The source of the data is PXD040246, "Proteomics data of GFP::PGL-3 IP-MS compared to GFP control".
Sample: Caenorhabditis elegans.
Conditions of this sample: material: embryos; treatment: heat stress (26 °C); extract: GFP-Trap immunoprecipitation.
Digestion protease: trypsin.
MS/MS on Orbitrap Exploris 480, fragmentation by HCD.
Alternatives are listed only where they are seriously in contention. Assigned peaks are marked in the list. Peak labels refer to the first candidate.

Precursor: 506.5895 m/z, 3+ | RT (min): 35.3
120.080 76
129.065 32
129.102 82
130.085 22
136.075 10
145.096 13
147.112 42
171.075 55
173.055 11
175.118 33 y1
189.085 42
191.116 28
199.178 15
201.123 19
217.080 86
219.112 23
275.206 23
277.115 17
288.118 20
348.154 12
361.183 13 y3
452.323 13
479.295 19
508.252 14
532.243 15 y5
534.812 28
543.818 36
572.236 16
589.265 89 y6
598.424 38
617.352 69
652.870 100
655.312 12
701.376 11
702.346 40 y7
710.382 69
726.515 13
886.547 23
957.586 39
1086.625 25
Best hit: SSGSVDGIIIGNGADR, highly likely
Formula: C61H104N20O25 | Mass error: -1.0 ppm | Cleavages seen: 5 of 15 | Species: Caenorhabditis elegans | Measured neutral mass: 1516.747 Da | Residues whose order the peaks leave open: S1-I9, N12-G13, A14-D15